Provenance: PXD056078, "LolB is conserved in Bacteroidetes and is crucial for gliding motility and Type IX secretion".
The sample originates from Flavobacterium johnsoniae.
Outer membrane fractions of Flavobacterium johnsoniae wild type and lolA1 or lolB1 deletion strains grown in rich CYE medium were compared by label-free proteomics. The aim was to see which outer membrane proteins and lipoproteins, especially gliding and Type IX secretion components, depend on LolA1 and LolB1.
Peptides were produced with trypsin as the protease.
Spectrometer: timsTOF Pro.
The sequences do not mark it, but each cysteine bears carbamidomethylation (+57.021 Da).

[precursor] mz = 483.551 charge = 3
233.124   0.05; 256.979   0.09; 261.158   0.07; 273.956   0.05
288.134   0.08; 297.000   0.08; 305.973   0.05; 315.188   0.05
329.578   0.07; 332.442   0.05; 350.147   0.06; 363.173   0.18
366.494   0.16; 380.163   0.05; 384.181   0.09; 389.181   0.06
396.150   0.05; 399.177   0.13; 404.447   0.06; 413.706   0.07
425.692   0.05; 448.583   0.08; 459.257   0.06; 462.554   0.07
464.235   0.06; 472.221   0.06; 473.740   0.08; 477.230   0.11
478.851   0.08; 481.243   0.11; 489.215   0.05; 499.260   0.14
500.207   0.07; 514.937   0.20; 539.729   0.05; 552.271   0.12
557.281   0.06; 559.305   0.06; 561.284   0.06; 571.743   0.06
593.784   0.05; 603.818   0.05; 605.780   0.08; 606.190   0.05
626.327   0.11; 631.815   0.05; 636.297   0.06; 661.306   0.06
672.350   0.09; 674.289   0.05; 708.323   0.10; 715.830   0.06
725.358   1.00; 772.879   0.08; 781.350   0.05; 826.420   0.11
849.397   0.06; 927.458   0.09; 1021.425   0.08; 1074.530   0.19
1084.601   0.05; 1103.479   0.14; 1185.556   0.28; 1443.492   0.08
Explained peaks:
- 261.16: y_2 +NK
- 499.26: y_4 +TH
- 725.36: y_6 +PE
- 826.42: y_7 +T
- 413.71: y_7^2
- 927.46: y_8 +T
- 464.24: y_8^2
- 1074.53: y_9 +F
- 481.24: y_4-H2O
- 708.32: y_6-NH3
- 557.28: y_10-H2O^2
Possible identities: {"GMEGFTTPETHNK": "99%"}
Bonds covered: 6 of 12
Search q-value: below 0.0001
Neutral mass: 1447.631 Da